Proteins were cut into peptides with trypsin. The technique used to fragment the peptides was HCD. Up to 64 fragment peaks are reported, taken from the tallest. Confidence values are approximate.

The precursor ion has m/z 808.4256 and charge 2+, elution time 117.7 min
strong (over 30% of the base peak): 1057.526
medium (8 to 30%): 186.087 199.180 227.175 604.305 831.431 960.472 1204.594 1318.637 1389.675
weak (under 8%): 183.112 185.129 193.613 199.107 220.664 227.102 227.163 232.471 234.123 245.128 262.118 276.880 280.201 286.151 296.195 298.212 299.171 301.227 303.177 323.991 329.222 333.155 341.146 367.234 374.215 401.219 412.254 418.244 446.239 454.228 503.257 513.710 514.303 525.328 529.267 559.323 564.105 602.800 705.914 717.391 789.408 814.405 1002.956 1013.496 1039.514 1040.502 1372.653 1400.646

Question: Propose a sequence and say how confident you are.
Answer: {"IIANFPENLTEAQR": "very high, 99%"}

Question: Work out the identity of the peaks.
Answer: 303.177 [y2+], 374.215 [y3+], 503.257 [y4+], 604.305 [y5+], 717.391 [y6+], 831.431 [y7+], 960.472 [y8+], 1057.526 [y9+], 529.267 [y9++], 1204.594 [y10+], 602.800 [y10++], 1318.637 [y11+], 1389.675 [y12+], 227.175 [b2+], 298.212 [b3+], 412.254 [b4+], 559.323 [b5+], 286.151 [y2-NH3+], 814.405 [y7-NH3+], 1039.514 [y9-H2O+], 1040.502 [y9-NH3+], 1372.653 [y12-NH3+], 280.201 [b3-H2O+], 199.180 [a2+], 185.129 [internal IA], 186.087 [internal AN], 199.107 [internal PE-CO], 227.102 [internal PE], 234.123 [internal NF-CO], 245.128 [internal FP], 262.118 [internal NF], 299.171 [internal IAN], 333.155 [internal ANF], 341.146 [internal PEN], 446.239 [internal IANF], 454.228 [internal PENL]